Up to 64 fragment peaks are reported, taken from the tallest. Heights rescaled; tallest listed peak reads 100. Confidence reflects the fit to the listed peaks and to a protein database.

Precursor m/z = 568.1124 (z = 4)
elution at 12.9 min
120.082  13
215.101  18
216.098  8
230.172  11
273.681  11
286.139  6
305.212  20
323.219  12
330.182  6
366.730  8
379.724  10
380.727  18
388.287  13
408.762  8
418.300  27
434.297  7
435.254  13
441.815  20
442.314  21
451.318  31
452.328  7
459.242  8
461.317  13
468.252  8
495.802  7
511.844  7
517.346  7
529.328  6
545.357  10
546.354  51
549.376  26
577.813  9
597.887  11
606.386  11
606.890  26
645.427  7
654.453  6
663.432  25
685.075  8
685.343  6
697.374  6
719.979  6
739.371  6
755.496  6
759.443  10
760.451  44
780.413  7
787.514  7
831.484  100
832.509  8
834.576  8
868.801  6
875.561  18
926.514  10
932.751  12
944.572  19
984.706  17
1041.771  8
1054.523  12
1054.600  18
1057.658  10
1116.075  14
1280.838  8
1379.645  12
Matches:
#1 [TMTpro]-LQVDALIDTIK[TMTpro]K[TMTpro], almost certain, 99%
PTMs: a TMTpro tag on the N-terminus, a TMTpro tag on K11 and a TMTpro tag on K12 | Elemental formula: C85[13C]21H184N18[15N]6O28 | Calculated mass: 2268.4239 Da | Intensity explained: 51% | Bond coverage: 10 of 11 | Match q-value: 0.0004 | Organism: Homo sapiens | Order not fixed by the main ion series: T9-I10
What each peak is:
* 215.101 = VD internal
* 286.139 = VDA internal
* 305.212 = whole tag
* 418.300 = b1
* 434.297 = y1-NH3
* 442.314 = y2 2+
* 451.318 = y1
* 529.328 = b2-NH3
* 546.354 = b2
* 549.376 = y4 2+
* 597.887 = y5-H2O 2+
* 606.890 = y5 2+
* 645.427 = b3
* 663.432 = y6 2+
* 719.979 = y7 2+
* 755.496 = y8 2+
* 760.451 = b4
* 831.484 = b5
* 944.572 = b6
* 1057.658 = b7

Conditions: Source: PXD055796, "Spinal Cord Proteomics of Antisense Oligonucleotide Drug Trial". Sample species: Homo sapiens. Recorded for this sample: run type: fraction series; material: spinal cord tissue; extract: high-pH reversed-phase peptide fraction; fraction: 28. Proteins were digested with trypsin. Fragment spectra were generated by HCD and measured on Orbitrap Astral.